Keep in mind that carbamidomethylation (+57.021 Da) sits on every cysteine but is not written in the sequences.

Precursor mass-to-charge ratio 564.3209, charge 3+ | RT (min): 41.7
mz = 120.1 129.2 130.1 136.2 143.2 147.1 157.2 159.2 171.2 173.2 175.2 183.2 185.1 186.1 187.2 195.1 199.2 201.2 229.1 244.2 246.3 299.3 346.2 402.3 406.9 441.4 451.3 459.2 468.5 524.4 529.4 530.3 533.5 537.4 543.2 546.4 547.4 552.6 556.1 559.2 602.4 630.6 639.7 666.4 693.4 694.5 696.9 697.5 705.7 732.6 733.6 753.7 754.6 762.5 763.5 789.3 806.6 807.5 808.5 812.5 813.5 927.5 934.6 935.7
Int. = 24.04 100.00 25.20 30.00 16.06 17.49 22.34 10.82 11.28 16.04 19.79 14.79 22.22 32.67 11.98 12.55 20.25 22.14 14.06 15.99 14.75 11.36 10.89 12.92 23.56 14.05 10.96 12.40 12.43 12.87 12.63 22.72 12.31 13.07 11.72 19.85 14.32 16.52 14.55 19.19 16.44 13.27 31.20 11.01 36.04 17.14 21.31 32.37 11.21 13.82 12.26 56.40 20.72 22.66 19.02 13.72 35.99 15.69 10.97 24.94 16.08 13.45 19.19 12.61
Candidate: GKLDETLKLYQLNR
Probability correct: 0.99
Precursor error: -0.3 ppm
Explained intensity: 33%
Bonds covered: 10 of 13
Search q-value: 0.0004
Order taken from the database: G1-K2, E5-T6, L12-N13
Peak labels:
ion	m/z
imm. Y	136.2
y1-H2O	157.2
y1	175.2
b2	186.1
b3	299.3
y3	402.3
y8++	524.4
y4	530.3
y10++	639.7
y5	693.4
y5 iso1	694.5
y11++	696.9
y12++	753.7
y6	806.6
y6 iso1	807.5
y7	934.6
y7 iso1	935.7

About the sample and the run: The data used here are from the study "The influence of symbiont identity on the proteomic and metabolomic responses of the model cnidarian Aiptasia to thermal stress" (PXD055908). Taxon: Exaiptasia diaphana. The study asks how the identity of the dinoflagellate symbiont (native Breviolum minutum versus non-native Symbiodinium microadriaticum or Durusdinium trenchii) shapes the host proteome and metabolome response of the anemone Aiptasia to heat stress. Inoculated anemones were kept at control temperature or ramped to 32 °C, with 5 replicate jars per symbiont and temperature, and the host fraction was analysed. The sample: material: host tissue fraction (symbionts removed). Proteins were cut into peptides with trypsin. Fragmentation by HCD; spectra measured on Orbitrap Fusion Lumos. Fragment tolerance: 0.5 m/z.